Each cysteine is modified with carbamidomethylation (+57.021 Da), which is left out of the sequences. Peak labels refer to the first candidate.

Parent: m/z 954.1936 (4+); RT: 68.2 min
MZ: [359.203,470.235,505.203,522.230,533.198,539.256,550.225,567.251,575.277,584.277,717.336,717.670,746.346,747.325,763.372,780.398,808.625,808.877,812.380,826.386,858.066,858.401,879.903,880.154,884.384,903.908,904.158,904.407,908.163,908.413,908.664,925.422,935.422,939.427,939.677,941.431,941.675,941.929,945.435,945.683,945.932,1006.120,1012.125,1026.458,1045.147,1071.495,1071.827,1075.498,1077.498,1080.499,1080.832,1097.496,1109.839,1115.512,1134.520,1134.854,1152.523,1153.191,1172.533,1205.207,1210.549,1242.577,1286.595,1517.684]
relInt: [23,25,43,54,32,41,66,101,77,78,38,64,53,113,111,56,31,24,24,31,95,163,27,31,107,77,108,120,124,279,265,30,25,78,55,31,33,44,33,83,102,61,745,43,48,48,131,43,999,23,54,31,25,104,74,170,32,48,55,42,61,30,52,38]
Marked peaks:
y30 3+ 1077.498
y28 3+ 1012.125
y34 4+ isotope 908.413
y34 4+ 2nd isotope 908.664
y32 3+ isotope 1134.854
y24 3+ isotope 858.401
y34 4+ 908.163
y7 747.325
b8-NH3 763.372
y8 884.384
y31 3+ 1115.512
b6-NH3 567.251
y24 3+ 858.066
b6 584.277
y5 575.277
y32 3+ 1134.520
y20 3+ isotope 717.670
y34 3+ 1210.549
b8 780.398
y33 3+ 1172.533
b31 3+ isotope 1080.832
y24 2+ 1286.595
y29 3+ 1045.147
y20 2+ 1075.498
y10 1026.458
y28 2+ 1517.684
y20 3+ 717.336
b33 3+ 1152.523
y16 2+ 826.386
y11 1097.496
y26 3+ 925.422
b12 1242.577
b5 470.235
y23 3+ 812.380
b31 3+ 1080.499
y3 359.203
Peptide call: AINNGNPVPYSDHGLDRNNNPQSELAAAHGDSESPR
Match confidence: near certain, 99%
Elemental formula: C157H241N53O59 | Precursor error: -0.9 ppm | From protein: Sorbin and SH3 domain-containing protein 1 (Sorbs1, Q62417) | Protein's organism: Mus musculus | Residues whose order the peaks leave open: A1-I2, P9-Y10, S11-D12, G14-D16, R17-N20, P21-L25, G30-D31, S32-E33, S34-R36

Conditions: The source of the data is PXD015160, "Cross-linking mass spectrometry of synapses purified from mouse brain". Origin (species): Mus musculus. Cross-linking mass spectrometry of mouse hippocampal synaptosomes cross-linked with DSSO to map synaptic protein complexes. Three biologically independent replicates were analysed, each fractionated by strong cation exchange. Recorded for this sample: material: hippocampal synaptosomes; treatment: DSSO cross-linking. For digestion, trypsin was used. The spectra come from LTQ Orbitrap, and fragmentation was by CID.